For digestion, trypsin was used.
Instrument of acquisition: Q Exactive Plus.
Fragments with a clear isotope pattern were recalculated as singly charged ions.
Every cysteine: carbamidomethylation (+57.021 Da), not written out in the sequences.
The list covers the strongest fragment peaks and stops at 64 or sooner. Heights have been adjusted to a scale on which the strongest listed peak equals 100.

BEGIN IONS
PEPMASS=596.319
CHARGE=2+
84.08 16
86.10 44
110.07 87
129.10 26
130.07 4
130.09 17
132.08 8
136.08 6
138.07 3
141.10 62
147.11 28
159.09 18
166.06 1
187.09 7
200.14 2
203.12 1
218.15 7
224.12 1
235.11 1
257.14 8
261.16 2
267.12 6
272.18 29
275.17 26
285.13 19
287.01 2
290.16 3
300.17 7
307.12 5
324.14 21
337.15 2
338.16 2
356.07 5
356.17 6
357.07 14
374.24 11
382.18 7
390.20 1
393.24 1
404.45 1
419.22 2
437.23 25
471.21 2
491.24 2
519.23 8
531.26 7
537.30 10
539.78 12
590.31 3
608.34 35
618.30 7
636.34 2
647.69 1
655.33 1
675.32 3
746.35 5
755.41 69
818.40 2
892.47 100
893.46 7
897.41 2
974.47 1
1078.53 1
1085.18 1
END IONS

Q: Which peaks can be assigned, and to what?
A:
84.08 immonium K-NH3
86.10 immonium L/I
110.07 immonium H
129.10 y1-H2O
130.09 y1-NH3
136.08 immonium Y
147.11 y1
159.09 immonium W
200.14 y2-H2O
218.15 y2
235.11 internal AY
257.14 internal HF-CO
272.18 a2
275.17 y3
285.13 internal HF
300.17 b2
324.14 internal WH
356.17 internal HFA
374.24 y4
382.18 internal FAY
419.22 b3-H2O
437.23 b3
471.21 internal WHF
519.23 internal HFAY
531.26 y9-NH3^2
537.30 y5
539.78 y9^2
608.34 y6
655.33 b5
755.41 y7
818.40 b6
892.47 y8

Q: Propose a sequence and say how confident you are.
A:
1. IWHFAYVGAK	99%

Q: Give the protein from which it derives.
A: Putative acetyltransferase (NVIE_007620, A0A060HN42), residues 30 to 39.